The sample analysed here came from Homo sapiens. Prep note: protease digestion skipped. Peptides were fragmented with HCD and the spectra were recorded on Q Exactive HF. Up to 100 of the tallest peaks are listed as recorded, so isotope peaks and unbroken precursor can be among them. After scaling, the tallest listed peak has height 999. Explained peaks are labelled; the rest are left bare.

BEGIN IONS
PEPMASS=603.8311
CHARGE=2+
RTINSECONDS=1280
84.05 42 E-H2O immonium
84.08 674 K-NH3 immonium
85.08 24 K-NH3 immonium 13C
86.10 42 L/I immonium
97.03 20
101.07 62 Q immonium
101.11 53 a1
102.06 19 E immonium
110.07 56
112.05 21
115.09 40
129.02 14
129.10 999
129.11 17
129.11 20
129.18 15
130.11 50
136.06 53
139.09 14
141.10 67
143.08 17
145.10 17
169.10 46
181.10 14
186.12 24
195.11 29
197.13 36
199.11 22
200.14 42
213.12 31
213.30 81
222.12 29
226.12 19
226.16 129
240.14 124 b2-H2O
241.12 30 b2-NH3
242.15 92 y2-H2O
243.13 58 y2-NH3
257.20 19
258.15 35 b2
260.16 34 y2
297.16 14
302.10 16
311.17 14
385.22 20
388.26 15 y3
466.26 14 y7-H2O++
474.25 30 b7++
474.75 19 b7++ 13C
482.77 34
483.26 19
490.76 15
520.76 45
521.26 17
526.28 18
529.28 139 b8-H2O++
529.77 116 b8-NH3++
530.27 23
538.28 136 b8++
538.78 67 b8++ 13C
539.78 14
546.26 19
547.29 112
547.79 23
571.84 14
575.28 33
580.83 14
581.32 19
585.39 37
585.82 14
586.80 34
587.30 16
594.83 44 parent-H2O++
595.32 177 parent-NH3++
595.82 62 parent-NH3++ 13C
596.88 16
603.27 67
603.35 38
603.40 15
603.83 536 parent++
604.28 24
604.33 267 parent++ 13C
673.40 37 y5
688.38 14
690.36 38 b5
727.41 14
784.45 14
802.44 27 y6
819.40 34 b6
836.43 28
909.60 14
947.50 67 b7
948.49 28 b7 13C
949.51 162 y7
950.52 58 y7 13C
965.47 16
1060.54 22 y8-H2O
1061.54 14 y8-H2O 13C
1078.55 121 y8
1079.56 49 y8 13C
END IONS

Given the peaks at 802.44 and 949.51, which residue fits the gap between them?
Taking the difference yields 147.07, in agreement with phenylalanine (F), residue mass 147.07.

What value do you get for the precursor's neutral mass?
Evaluating 2 × (m/z − 1.00728) gives 1205.648 Da.

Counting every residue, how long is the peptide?
It contains 9 residues.

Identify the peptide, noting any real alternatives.
KEFEREKQL [confident, 99%]